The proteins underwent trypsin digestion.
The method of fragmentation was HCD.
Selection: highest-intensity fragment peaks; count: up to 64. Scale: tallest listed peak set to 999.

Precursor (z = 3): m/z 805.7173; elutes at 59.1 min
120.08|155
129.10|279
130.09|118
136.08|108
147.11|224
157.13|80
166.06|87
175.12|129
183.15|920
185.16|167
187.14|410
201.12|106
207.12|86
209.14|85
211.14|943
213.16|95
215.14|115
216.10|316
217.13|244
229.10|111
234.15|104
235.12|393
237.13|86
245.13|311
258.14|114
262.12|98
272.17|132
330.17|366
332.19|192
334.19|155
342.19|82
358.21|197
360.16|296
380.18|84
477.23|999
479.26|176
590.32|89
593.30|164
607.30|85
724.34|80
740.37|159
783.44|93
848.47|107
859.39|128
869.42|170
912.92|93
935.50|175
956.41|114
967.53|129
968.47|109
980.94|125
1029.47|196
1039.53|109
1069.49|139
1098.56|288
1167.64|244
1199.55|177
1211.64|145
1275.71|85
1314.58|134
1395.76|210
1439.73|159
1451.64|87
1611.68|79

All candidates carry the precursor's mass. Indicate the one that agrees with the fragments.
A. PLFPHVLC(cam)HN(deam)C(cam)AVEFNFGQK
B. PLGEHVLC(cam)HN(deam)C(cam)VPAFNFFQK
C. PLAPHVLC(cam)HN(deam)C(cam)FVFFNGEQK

A

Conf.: almost certain
Annotation:
mz,ion
120.08,Imm-F
129.10,y1-18
130.09,y1-17
147.11,y1
183.15,a2
211.14,b2
258.14,y2-17
332.19,y3
334.19,int. PHV
358.21,b3
479.26,y4
593.30,y5
607.30,int. PHVLC(cam)
724.34,b12(2+)
740.37,y6
869.42,y7
968.47,y8
980.94,y16(2+)
1029.47,y17(2+)
1039.53,y9
1199.55,y10
1314.58,y11
1451.64,y12
1611.68,y13